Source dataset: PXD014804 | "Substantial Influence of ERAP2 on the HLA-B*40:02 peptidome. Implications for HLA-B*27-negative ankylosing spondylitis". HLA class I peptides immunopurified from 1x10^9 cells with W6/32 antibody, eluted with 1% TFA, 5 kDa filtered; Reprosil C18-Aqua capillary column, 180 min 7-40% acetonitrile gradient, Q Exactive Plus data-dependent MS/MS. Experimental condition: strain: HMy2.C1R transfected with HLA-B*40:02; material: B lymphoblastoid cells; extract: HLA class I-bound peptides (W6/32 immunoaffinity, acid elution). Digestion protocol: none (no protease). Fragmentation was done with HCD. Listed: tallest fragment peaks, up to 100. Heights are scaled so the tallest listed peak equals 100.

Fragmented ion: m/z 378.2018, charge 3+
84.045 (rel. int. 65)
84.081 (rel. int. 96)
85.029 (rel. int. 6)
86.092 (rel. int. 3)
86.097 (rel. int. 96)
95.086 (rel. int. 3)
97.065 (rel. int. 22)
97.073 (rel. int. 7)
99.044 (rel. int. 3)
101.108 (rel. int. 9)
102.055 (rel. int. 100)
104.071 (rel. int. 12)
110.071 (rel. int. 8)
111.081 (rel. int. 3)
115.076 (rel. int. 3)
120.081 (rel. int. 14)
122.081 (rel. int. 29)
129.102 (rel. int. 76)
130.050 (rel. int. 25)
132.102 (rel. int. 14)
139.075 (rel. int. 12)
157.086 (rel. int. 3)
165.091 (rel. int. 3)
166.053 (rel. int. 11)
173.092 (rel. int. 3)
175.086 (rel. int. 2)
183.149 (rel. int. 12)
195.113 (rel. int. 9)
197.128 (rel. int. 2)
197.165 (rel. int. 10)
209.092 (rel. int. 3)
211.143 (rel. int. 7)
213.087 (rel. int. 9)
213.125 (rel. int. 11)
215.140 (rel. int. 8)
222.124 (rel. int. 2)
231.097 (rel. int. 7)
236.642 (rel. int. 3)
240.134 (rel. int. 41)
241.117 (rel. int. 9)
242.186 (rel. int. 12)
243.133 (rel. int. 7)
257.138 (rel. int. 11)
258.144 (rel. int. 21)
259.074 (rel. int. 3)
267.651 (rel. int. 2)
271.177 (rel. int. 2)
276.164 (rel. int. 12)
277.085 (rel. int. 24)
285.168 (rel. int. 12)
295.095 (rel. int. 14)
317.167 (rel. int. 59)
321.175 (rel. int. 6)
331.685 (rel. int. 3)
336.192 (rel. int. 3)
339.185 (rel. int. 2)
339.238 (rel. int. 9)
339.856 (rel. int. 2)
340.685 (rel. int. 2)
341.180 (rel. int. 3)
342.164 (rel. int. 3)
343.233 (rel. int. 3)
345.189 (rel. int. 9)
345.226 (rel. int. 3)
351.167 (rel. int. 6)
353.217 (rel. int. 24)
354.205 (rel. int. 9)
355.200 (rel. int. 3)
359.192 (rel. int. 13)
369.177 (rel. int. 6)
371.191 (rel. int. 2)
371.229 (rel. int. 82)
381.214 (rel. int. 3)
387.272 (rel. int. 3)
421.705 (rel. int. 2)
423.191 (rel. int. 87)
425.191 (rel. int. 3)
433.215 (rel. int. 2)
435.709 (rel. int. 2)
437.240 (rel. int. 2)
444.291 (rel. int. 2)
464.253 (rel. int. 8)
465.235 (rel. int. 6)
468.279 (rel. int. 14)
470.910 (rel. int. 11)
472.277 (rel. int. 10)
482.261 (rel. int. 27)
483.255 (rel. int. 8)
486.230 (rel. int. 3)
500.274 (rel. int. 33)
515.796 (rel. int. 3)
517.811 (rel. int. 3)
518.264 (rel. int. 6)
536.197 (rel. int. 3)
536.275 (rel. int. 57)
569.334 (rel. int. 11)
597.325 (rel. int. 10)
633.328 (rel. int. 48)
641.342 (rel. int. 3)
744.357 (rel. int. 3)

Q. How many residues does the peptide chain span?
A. Number of residues: 9.

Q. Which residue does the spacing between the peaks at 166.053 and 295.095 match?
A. Delta = 129.042; match: glutamate (E) (residue mass 129.043).

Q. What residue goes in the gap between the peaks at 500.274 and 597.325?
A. They sit 97.051 apart, and that matches proline (P) (residue mass 97.053).

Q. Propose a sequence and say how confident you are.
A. KELEPLKEM[+15.9949]
Match confidence: very high

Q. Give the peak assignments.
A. imm(E-H2O) at 84.045, imm(K-NH3) at 84.081, imm(L/I) at 86.097, a1+ at 101.108, imm(E) at 102.055, y1+ at 166.053, int. PL-CO at 183.149, int. PL at 211.143, int. EL-CO at 215.140, y2-CH4SO+ at 231.097, b2-H2O+ at 240.134, b2-NH3+ at 241.117, int. LK at 242.186, int. EL at 243.133, b2+ at 258.144, y2-H2O+ at 277.085, y5-CH4SO++ at 285.168, y2+ at 295.095, y5++ at 317.167, int. PLK at 339.238, a3+ at 343.233, b3-H2O+ at 353.217, b3-NH3+ at 354.205, y3-CH4SO+ at 359.192, b3+ at 371.229, y3+ at 423.191, int. EPLK at 468.279, a4+ at 472.277, b4-H2O+ at 482.261, b4+ at 500.274, y4-H2O+ at 518.264, y4+ at 536.275, b5+ at 597.325, y5+ at 633.328, y6-H2O+ at 744.357

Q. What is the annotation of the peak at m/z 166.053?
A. At m/z 166.053: y1+, corresponding to the last residue (M), charge 1+.